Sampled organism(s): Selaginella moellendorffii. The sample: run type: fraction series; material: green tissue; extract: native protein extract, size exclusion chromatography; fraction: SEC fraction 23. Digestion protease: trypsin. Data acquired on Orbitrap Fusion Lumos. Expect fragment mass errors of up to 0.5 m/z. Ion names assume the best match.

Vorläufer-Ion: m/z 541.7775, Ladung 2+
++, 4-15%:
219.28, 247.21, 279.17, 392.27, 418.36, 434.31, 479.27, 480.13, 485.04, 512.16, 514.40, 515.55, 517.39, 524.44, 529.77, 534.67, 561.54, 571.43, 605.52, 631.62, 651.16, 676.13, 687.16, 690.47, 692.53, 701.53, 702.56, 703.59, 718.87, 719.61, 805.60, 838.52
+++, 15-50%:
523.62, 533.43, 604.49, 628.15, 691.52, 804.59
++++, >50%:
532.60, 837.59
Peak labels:
418.36  y4
517.39  y5
604.49  y6
691.52  y7
804.59  y8
279.17  b2
392.27  b3
479.27  b4
837.59  b8
532.60  precursor-H2O++
605.52  y6 M+1
692.53  y7 M+1
805.60  y8 M+1
838.52  b8 M+1
Interpretation: YDLSSVTAAR
Confidence: confident
Mods: none
Elemental formula: C46H75N13O17
Calculated mass: 1081.5404 Da
Precursor error: +0.1 ppm
Share of listed intensity explained: 55%
Protein: 4-coumarate--CoA ligase (SELMODRAFT_177466, D8S6I0)
Residues: 302-311
Species: Selaginella moellendorffii
Stretches of unproven order: Y1-D2, T7-A8, A9-R10